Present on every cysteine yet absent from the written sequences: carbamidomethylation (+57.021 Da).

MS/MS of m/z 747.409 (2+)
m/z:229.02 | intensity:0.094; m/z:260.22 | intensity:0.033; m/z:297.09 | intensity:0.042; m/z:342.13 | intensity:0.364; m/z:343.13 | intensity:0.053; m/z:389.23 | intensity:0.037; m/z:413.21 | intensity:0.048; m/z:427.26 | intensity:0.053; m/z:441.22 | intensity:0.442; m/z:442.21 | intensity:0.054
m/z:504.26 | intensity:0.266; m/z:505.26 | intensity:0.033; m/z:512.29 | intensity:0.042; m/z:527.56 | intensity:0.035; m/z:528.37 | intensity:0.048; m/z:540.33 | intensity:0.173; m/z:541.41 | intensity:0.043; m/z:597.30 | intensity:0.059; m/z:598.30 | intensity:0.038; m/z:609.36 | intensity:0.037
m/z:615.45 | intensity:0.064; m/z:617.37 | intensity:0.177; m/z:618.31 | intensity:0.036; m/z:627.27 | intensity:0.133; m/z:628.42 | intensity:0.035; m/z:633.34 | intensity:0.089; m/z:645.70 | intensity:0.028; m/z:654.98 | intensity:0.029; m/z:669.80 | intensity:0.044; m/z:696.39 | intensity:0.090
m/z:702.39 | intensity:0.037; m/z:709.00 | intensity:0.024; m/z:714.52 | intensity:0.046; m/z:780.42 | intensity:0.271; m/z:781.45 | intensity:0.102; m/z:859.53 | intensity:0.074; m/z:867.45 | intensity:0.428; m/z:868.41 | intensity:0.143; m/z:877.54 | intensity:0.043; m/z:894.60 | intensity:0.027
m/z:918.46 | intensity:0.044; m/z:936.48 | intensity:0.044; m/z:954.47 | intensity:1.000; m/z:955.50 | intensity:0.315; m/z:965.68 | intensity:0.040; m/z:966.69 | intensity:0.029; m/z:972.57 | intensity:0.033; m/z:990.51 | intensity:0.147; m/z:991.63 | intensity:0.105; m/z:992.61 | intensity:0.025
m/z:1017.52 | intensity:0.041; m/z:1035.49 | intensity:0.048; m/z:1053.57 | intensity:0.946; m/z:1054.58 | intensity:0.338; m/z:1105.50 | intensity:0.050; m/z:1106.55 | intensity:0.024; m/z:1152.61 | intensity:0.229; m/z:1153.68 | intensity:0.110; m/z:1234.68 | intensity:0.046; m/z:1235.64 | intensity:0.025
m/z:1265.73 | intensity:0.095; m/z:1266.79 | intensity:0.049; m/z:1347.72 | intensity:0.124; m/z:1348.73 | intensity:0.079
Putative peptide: DILVVSSYLDELK - confident
Modifications: none; Elemental formula: C68H112N14O23; Calculated monoisotopic mass: 1492.8025 Da; Share of listed intensity explained: 90%; Bond coverage: 11 of 12; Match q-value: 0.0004; Organism: Mesomycoplasma hyopneumoniae
Matched peaks:
y2+	260.22
y3+	389.23
y4+	504.26
y5+	617.37
y6+	780.42
y7+	867.45
y8+	954.47
y9+	1053.57
y10+	1152.61
y11+	1265.73
y11++	633.34
b2+	229.02
b3+	342.13
b4+	441.22
b5+	540.33
b6+	627.27
b7+	714.52
b8+	877.54
b9+	990.51
b10+	1105.50
b11+	1234.68
b12+	1347.72
y8-H2O+	936.48
y9-H2O+	1035.49
b6-H2O+	609.36
b7-H2O+	696.39
b8-H2O+	859.53
b9-H2O+	972.57
a4+	413.21
a5+	512.29
b4+ iso1	442.21
y4+ iso1	505.26
b5+ iso1	541.41
y5+ iso1	618.31
b6+ iso1	628.42
y6+ iso1	781.45
y7+ iso1	868.41
y8+ iso1	955.50
b9+ iso1	991.63
y9+ iso1	1054.58
b10+ iso1	1106.55
y10+ iso1	1153.68
b11+ iso1	1235.64
y11+ iso1	1266.79
b12+ iso1	1348.73

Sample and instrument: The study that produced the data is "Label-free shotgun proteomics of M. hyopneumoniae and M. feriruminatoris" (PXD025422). Organisms in this study: Mesomycoplasma hyopneumoniae 232 and Mycoplasma feriruminatoris. Recorded for this sample: strain: 232; material: cells; medium: Hayflick medium without glucose with 0.5% sodium pyruvate; time: 48 h growth. Digestion was done with trypsin. Which instrument and fragmentation? LTQ Orbitrap Velos and CID. Fragment m/z values are accurate only to about 0.5.